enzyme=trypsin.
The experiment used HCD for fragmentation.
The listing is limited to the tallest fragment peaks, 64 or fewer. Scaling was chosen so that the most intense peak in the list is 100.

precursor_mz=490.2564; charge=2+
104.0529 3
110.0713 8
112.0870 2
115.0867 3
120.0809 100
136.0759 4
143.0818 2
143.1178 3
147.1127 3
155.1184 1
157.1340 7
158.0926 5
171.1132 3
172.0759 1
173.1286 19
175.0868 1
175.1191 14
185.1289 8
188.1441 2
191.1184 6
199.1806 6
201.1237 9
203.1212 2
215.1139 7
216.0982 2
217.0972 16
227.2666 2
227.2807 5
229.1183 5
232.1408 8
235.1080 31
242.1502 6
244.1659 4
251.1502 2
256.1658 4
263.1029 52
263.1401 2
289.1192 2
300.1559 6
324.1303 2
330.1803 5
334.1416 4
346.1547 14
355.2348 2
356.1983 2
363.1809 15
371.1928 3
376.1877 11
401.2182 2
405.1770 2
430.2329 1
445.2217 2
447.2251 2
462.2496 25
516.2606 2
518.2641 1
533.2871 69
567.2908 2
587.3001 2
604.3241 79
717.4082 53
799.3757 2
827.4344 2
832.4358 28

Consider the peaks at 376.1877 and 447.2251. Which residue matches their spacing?
The spacing of 71.0374 matches alanine (A), whose residue mass is 71.0371.

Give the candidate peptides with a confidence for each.
FDLAAVMGR
Certainty: 0.99

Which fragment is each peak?
* 175.1191 = y1
* 232.1408 = y2
* 363.1809 = y3
* 462.2496 = y4
* 533.2871 = y5
* 604.3241 = y6
* 717.4082 = y7
* 832.4358 = y8
* 263.1029 = b2
* 376.1877 = b3
* 447.2251 = b4
* 518.2641 = b5
* 158.0926 = y1-NH3
* 215.1139 = y2-NH3
* 346.1547 = y3-NH3
* 445.2217 = y4-NH3
* 516.2606 = y5-NH3
* 587.3001 = y6-NH3
* 235.1080 = a2
* 115.0867 = int. AA-CO
* 143.0818 = int. AA
* 143.1178 = int. AV-CO
* 157.1340 = int. LA-CO
* 171.1132 = int. AV
* 185.1289 = int. LA
* 201.1237 = int. DL-CO
* 229.1183 = int. DL
* 242.1502 = int. AAV
* 256.1658 = int. LAA
* 300.1559 = int. DLA
* 355.2348 = int. LAAV
* 371.1928 = int. DLAA
* 104.0529 = M immonium
* 112.0870 = R-NH3 immonium
* 120.0809 = F immonium

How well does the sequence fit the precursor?
The computed m/z is 490.2551; the error is therefore +2.6 ppm.